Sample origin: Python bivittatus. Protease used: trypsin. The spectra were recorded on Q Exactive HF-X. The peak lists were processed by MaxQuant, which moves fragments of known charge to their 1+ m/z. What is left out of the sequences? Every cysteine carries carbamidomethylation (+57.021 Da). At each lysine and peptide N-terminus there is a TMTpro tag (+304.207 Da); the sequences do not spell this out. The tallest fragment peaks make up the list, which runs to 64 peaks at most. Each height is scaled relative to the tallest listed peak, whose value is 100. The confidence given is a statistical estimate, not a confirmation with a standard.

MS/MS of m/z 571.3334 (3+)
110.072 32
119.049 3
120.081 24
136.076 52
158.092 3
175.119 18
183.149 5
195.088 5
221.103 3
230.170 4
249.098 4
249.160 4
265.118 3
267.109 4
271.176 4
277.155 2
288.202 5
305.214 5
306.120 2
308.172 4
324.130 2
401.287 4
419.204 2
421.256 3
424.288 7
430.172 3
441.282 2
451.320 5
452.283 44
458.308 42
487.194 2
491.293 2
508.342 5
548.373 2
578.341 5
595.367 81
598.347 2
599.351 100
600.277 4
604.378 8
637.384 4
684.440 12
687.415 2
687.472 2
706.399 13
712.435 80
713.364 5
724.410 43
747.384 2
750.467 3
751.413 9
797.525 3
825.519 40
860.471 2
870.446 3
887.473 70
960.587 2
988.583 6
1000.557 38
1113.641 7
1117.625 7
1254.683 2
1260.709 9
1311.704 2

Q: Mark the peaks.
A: imm(H) = 110.072, imm(F) = 120.081, imm(Y) = 136.076, y1-NH3 = 158.092, y1 = 175.119, internal-HG = 195.088, internal-EH-H2O = 249.098, internal-LY-CO = 249.160, internal-EH = 267.109, y2-NH3 = 271.176, internal-LY = 277.155, y2 = 288.202, cleaved tag = 305.214, internal-EHG-H2O = 306.120, internal-HGL = 308.172, internal-EHG = 324.130, y3 = 401.287, internal-HGLL = 421.256, a1 = 424.288, internal-YEH = 430.172, y4-NH3 = 441.282, b1 = 452.283, y4 = 458.308, internal-YEHG = 487.194, y5-NH3 = 578.341, y5 = 595.367, b2 = 599.351, a3 = 684.440, y6-H2O = 706.399, b3 = 712.435, y6 = 724.410, a4 = 797.525, b4 = 825.519, y7-NH3 = 870.446, y7 = 887.473, a5 = 960.587, b5 = 988.583, y8 = 1000.557, y9 = 1113.641, b6 = 1117.625, b7 = 1254.683, y10 = 1260.709, b8 = 1311.704

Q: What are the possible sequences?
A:
#1 FFILYEHGLLR [almost certain]